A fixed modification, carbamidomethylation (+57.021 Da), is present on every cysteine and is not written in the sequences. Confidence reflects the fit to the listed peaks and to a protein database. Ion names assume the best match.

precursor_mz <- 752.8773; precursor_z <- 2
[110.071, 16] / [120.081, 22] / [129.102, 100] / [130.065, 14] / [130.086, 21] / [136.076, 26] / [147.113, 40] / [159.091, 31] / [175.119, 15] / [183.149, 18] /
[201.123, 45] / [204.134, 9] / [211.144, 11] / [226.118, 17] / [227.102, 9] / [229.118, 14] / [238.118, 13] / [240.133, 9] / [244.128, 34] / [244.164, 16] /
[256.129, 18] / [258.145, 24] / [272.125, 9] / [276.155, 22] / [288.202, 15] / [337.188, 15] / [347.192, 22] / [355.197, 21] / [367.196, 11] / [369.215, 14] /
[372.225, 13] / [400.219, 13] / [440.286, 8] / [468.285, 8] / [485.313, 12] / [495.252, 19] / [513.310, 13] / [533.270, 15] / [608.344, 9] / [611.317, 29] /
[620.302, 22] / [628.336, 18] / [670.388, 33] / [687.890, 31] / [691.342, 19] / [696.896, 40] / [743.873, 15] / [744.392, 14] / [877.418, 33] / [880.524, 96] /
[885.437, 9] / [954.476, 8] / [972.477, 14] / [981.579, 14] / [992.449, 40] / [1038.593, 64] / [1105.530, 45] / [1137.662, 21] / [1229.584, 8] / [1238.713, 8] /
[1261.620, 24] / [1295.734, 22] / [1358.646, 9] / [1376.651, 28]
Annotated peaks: {"147.113": "y1 +K", "276.155": "y2 +E", "347.192": "y3 +A", "533.270": "y4 +W", "620.302": "y5 +S", "691.342": "y6 +A", "877.418": "y7 +W", "992.449": "y8 +D", "1105.530": "y9 +I", "1261.620": "y11 +GV", "1376.651": "y12 +D", "244.128": "b2 +KD", "400.219": "b4 +GV", "628.336": "b6 +ID", "885.437": "b8 +WA", "972.477": "b9 +S", "1229.584": "b11 +WA", "1358.646": "b12 +E", "129.102": "y1-H2O", "130.086": "y1-NH3", "258.145": "y2-H2O", "226.118": "b2-H2O", "227.102": "b2-NH3", "954.476": "b9-H2O", "372.225": "a4", "743.873": "parent-H2O(2+)", "272.125": "int(DGV)", "159.091": "imm. W"}
Proposed peptide: KDGVIDWASWAEK
Est. probability: 99%
Formula: C69H101N17O21 | Theoretical neutral mass: 1503.7358 Da | Explained intensity: 47% | Cleavages seen: 11 of 12 | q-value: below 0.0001 | Protein: Nucleoside diphosphate kinase (A0A7M7GFR3) | Stretches of unproven order: G3-V4
Further peaks fit a co-eluting peptide: IPGTVGTPLPGVEIR (2+, m/z 753.44): y1 175.119, b2 211.144, y2 288.202, b4 369.215, b5 468.285, y6 670.388, y8 880.524, y10 1038.593, y11 1137.662, y12 1238.713, y13 1295.734

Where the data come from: Species of origin: Nasonia vitripennis. Digestion: trypsin. The instrument was Q Exactive HF.